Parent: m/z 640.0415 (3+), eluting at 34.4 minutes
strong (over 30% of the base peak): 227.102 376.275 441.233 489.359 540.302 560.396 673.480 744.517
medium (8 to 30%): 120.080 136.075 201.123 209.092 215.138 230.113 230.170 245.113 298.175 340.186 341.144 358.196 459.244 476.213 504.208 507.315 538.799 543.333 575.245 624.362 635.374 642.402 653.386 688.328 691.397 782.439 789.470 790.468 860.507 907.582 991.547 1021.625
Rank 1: (+42.01)-TTLTVLPENYAIALK(+229.16)
Confidence: 0.99
Mods: acetylation on the N-terminus and a TMT 6/10/11-plex tag on K15
Theoretical neutral mass: 1917.1026 Da
Backbone bonds with an ion: 11 of 14
Protein match: Glutamyl-tRNA synthetase-like protein (CTHT_0065880, G0SGD0)
Location: 2-16
Organism: Chaetomium thermophilum
Precursor neutral mass: 1917.103 Da
Order not shown by the fragments: T1-T2, V5-L6, P7-E8
Peak assignments: y1+ 376.275, y2+ 489.359, y3+ 560.396, y4+ 673.480, y5+ 744.517, y6+ 907.582, y7+ 1021.625, y9++ 624.362, b2+ 245.113, b3+ 358.196, b4+ 459.244, b2-H2O+ 227.102, b3-H2O+ 340.186, b4-H2O+ 441.233, b5-H2O+ 540.302, b6-H2O+ 653.386, internal TV 201.123, internal TL 215.138, internal PEN 341.144, internal PENY 504.208, internal PENYA 575.245, internal PENYAI 688.328, Y immonium 136.075, whole tag 230.170

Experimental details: Species sampled: Thermochaetoides thermophila. The sample: strain: CGMCC 3.17990; material: mycelium; medium: CCM medium; time: 3 days growth; temperature: 30, 50 and 55 °C mixed in one TMT set; fraction: 9. Protease for the digest: trypsin. Which instrument and fragmentation? Q Exactive Plus and HCD.